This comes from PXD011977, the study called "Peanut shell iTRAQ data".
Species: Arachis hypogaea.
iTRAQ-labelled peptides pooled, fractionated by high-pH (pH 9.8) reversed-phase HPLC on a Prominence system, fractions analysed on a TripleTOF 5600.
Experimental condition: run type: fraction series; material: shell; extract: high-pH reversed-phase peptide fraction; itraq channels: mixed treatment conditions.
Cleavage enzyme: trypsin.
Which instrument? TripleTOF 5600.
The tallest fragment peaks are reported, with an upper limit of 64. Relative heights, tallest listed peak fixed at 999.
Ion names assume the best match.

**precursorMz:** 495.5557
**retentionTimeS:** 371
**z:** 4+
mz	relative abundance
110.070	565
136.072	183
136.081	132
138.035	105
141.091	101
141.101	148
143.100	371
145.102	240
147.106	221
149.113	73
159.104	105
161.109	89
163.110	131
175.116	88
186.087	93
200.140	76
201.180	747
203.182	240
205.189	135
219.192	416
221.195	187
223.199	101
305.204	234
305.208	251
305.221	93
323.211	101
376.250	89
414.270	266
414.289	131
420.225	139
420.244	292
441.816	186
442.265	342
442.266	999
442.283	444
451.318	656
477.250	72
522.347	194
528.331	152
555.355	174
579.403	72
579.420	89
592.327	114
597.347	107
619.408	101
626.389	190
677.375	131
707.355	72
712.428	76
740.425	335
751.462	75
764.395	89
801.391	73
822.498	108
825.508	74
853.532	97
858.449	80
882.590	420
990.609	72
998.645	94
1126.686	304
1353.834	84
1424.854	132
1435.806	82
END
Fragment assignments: 451.318 y1 | 998.645 y3 | 528.331 y4++ | 1126.686 y5 | 1353.834 y7 | 1424.854 y8 | 442.266 b1 | 555.355 b2 | 626.389 b3 | 740.425 b4 | 853.532 b5 | 414.270 a1 | 110.070 Imm-H | 305.208 whole tag
What it could be:
1) (itraq8)-HIANIAGN(deam)K(itraq8)K(itraq8) (secure, 98%)
Calculated mass: 1978.2092 Da | Error: -7.8 ppm | Backbone bonds with an ion: 8 of 9